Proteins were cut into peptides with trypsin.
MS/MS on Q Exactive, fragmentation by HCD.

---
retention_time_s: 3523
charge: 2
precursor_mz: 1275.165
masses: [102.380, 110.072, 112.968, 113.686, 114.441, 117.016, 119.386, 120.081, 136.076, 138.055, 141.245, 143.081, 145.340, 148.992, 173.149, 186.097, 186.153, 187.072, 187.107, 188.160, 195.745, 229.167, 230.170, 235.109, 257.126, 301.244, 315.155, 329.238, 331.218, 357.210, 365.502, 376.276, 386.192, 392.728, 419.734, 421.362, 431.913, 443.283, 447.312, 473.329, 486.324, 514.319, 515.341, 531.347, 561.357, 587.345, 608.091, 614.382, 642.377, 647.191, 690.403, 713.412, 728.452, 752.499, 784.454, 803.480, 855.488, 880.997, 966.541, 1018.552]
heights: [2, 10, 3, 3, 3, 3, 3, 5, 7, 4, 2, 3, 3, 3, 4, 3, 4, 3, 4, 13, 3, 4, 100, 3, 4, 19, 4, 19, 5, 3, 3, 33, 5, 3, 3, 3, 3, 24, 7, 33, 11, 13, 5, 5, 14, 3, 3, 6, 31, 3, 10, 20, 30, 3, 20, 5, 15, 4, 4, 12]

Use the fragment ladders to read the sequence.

Precursor at m/z 1275.165 and 2+, hence neutral mass 2548.315 Da.

From the C-terminus, the y series, with water plus one proton (19.018) as its origin:
y1 376.276: +357.258 = K(+229.16)
y2 447.312: +71.036 = A
y3 561.357: +114.045 = N
y4 690.403: +129.046 = E
y5 803.480: +113.077 = L/I
y6 966.541: +163.061 = Y
MH+ exceeds the last y ion by 1582.78, corresponding to residues not identified by this step

The b series is read from the N-terminus and starts from a proton (1.007):
b1 329.238: +328.231 = V with the terminal +229.16
b2 443.283: +114.045 = N
b3 514.319: +71.036 = A
b4 642.377: +128.058 = Q
b5 713.412: +71.035 = A
b6 784.454: +71.042 = A
b7 855.488: +71.034 = A
b8 1018.552: +163.064 = Y

Given the precursor mass, the b ion at 1018.552 and the y ion at 966.541 break bonds that are 565.24 apart: residues not identified by this step

Putting the steps together: [TMT6plex]-VNAQAAAY{565.24}YLENAK[TMT6plex]. This is not a full sequence. Mass does not tell L from I, so L stands for either.

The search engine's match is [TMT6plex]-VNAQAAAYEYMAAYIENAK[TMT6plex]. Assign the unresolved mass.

EYMAA accounts for the 565.24 gap (calc. 565.221).
Whole peptide: calculated 2548.304 Da, measured 2548.315.

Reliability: near certain, 99%
Labelled peaks: y1 376.276 | y2 447.312 | y3 561.357 | y4 690.403 | y5 803.480 | y6 966.541 | b1 329.238 | b2 443.283 | b3 514.319 | b4 642.377 | b5 713.412 | b6 784.454 | b7 855.488 | b8 1018.552 | a1 301.244 | a3 486.324 | a4 614.382 | int(AA) 143.081 | int(AY) 235.109 | immonium Y 136.076 | tag ion 230.170